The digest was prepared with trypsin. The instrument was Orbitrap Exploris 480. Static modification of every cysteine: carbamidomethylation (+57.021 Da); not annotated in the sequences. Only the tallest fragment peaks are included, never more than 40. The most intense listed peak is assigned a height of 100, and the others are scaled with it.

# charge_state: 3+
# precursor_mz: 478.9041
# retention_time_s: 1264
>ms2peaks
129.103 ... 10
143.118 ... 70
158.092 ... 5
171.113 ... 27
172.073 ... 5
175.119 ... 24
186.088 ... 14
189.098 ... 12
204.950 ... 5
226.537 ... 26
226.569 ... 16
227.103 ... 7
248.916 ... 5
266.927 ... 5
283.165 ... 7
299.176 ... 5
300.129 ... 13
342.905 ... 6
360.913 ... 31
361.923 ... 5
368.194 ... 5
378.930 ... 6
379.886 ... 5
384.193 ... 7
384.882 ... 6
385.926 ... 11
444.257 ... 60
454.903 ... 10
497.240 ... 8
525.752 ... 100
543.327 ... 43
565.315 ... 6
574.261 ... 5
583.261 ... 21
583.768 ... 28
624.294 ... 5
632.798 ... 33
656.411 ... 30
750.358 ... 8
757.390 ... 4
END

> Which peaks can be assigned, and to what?
m/z 175.12: y1
m/z 565.32: y4
m/z 283.17: y4 2+
m/z 384.19: y6 2+
m/z 497.24: y8 2+
m/z 525.75: y9 2+
m/z 583.26: y10 2+
m/z 632.80: y11 2+
m/z 171.11: b2
m/z 158.09: y1-NH3
m/z 750.36: y6-NH3
m/z 574.26: y10-H2O 2+
m/z 143.12: a2
m/z 227.10: internal-PE
m/z 583.77: y10 2+ isotope

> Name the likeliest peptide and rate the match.
AVVDGPESDAYRR
Conf.: secure
Alternative assignments: -
Likely also present: GGGQIVPTAR/2 at m/z 478.27, with b3 172.07, b4 300.13, y4 444.26, y5 543.33, y6 656.41